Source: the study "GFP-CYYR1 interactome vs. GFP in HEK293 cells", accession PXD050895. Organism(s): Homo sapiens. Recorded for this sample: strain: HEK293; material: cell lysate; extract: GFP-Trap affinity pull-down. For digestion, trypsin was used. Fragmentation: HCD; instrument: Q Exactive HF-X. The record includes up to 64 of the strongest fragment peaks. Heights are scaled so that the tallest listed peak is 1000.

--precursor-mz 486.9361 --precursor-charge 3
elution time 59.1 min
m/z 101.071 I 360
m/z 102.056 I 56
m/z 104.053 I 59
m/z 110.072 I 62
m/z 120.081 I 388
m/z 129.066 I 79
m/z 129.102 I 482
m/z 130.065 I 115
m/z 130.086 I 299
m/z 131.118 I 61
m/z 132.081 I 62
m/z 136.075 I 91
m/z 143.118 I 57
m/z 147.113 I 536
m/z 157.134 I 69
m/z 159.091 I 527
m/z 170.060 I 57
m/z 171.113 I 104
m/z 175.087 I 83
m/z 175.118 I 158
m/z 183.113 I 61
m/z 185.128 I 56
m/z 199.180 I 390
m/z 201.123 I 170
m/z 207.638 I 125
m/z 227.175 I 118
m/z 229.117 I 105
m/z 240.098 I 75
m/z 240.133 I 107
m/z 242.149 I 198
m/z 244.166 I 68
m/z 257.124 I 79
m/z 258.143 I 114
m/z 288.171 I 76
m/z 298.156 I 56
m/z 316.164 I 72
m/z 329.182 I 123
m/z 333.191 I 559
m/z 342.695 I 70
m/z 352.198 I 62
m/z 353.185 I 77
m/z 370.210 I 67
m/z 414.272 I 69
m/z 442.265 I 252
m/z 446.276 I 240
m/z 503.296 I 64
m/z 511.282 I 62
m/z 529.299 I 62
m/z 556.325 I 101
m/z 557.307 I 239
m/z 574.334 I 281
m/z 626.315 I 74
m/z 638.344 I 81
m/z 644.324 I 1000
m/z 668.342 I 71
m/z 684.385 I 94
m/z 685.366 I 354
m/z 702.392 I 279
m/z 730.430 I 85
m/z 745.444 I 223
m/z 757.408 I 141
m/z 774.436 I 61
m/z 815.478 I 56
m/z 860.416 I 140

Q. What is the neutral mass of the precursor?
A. M = (m/z − 1.00728) × 3 = 1457.786 Da.

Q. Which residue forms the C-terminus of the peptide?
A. K, lysine.

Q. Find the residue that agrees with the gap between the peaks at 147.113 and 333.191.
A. gap=186.078; residue=tryptophan (W); residue mass=186.079

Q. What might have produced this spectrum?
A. KEAISDLQQLWK, 99%

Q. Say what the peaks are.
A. 644.324 (b6), 333.191 (y2), 147.113 (y1), 159.091 (W immonium), 129.102 (y1-H2O), 101.071 (Q immonium), 685.366 (y5-NH3), 130.086 (y1-NH3), 574.334 (y4), 702.392 (y5), 442.265 (b4), 446.276 (y3), 557.307 (y4-NH3), 242.149 (internal LQ), 201.123 (internal IS), 757.408 (b7), 329.182 (b3), 258.143 (b2), 240.133 (b2-H2O), 229.117 (internal DL), 556.325 (y4-H2O), 257.124 (internal QQ), 626.315 (b6-H2O), 316.164 (y2-NH3), 157.134 (internal AI-CO), 414.272 (a4), 370.210 (internal LQQ), 529.299 (b5), 511.282 (b5-H2O), 183.113 (internal IS-H2O), 815.478 (y6), 185.128 (internal AI), 102.056 (E immonium)

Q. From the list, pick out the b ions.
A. b2, b3, b4, b5, b6 and b7.

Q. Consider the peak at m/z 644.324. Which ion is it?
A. The annotation at m/z 644.324 is b6, which stands for the first 6 residues (KEAISD), charge 1+.